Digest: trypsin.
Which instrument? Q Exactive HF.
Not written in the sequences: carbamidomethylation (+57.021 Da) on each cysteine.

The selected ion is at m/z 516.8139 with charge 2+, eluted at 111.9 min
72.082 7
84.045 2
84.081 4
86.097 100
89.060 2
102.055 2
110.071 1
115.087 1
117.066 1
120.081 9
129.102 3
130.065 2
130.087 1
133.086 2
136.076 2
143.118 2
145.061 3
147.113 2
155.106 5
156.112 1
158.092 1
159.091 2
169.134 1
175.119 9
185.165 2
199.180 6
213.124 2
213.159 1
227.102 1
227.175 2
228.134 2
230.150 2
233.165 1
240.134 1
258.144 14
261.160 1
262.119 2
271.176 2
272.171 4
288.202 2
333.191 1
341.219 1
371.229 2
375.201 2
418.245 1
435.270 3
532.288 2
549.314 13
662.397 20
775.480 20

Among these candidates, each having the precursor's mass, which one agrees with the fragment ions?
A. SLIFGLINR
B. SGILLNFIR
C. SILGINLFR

Answer: B

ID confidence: high
Peak labels:
| m/z | ion |
|---|---|
| 175.119 | y1 |
| 288.202 | y2 |
| 435.270 | y3 |
| 549.314 | y4 |
| 662.397 | y5 |
| 775.480 | y6 |
| 145.061 | b2 |
| 258.144 | b3 |
| 371.229 | b4 |
| 158.092 | y1-NH3 |
| 271.176 | y2-NH3 |
| 418.245 | y3-NH3 |
| 532.288 | y4-NH3 |
| 240.134 | b3-H2O |
| 117.066 | a2 |
| 230.150 | a3 |
| 199.180 | int IL-CO |
| 227.175 | int IL |
| 228.134 | int LN |
| 233.165 | int FI-CO |
| 261.160 | int FI |
| 262.119 | int NF |
| 341.219 | int LLN |
| 375.201 | int LNF |
| 86.097 | Imm-L/I |
| 120.081 | Imm-F |